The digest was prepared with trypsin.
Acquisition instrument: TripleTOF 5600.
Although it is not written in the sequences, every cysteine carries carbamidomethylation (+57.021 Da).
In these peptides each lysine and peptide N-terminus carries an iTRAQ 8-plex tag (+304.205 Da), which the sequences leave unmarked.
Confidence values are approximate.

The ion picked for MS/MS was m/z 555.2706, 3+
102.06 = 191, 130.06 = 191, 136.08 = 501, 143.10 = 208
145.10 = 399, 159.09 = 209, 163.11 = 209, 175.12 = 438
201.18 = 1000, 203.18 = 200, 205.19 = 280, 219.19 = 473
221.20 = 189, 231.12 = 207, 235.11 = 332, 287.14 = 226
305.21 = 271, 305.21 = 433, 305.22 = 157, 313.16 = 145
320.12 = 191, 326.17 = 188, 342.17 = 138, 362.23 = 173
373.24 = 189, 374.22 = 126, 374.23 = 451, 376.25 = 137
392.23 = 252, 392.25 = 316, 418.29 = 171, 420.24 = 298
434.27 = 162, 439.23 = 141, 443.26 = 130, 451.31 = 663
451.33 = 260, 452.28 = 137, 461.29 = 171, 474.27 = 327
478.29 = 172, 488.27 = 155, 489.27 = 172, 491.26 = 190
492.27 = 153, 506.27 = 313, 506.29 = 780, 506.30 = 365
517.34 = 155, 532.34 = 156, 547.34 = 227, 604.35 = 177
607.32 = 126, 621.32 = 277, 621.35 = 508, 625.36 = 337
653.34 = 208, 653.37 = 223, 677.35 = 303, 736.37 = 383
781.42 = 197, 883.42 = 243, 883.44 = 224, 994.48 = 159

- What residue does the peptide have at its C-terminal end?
  Arginine, written R.

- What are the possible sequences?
  SNFQFDFGLER [99%]

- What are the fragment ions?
  imm. E (102.06), y1 (175.12), y2-NH3 (287.14), intact tag (305.21), b1 (392.25), y4 (474.27), a2 (478.29), b2-H2O (488.27), b2-NH3 (489.27), b2 (506.29), y5 (621.35), a3 (625.36), b3 (653.37), y6 (736.37), b4 (781.42), y7 (883.42), y8-NH3 (994.48)

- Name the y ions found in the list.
  y1, y4, y5, y6 and y7.

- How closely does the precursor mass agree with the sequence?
  The m/z calculates to 555.2842, so the error is -24.6 ppm.

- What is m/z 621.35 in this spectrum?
  The ion y5 accounts for m/z 621.35: the last 5 residues (FGLER), charge 1+.